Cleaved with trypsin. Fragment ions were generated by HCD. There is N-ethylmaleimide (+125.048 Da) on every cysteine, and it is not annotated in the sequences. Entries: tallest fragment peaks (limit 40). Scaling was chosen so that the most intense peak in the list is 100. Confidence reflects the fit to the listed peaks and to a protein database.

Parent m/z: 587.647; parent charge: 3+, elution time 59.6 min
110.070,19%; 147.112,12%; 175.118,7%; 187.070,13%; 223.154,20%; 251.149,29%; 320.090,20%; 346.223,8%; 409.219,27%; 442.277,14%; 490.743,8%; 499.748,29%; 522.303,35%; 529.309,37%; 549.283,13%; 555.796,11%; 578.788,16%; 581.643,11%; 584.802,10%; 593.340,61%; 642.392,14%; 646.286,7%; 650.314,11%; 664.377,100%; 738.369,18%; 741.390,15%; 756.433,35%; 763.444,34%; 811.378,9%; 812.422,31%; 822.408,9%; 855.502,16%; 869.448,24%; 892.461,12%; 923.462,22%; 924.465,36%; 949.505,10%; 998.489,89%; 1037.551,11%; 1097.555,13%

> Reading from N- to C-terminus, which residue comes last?
Arginine, R.

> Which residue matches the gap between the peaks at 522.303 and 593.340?
The gap equals 71.037 and corresponds to alanine (A), which has a residue mass of 71.037.

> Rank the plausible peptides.
- VRLEGEGAGEVAALSFR - firm, 99%

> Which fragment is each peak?
y1 +R = 175.118 | y3 +SF = 409.219 | y4 +L = 522.303 | y5 +A = 593.340 | y6 +A = 664.377 | y7 +V = 763.444 | y9 +GE = 949.505 | b7 = 741.390 | b8 +A = 812.422 | b9 +G = 869.448 | b10 +E = 998.489 | b10(2+) = 499.748 | b11 +V = 1097.555 | b11(2+) = 549.283 | b12(2+) +A = 584.802 | b10-H2O(2+) = 490.743 | precursor-H2O(3+) = 581.643 | int(EG) = 187.070

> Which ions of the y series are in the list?
y1, y3, y4, y5, y6, y7 and y9.

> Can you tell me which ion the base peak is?
You are looking at y6 at m/z 664.377, which corresponds to the last 6 residues (AALSFR), charge 1+.

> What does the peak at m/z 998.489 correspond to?
The peak at m/z 998.489 comes from b10, that is, the first 10 residues (VRLEGEGAGE), charge 1+.

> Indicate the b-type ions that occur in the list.
b7, b8, b9, b10, b11 and b12.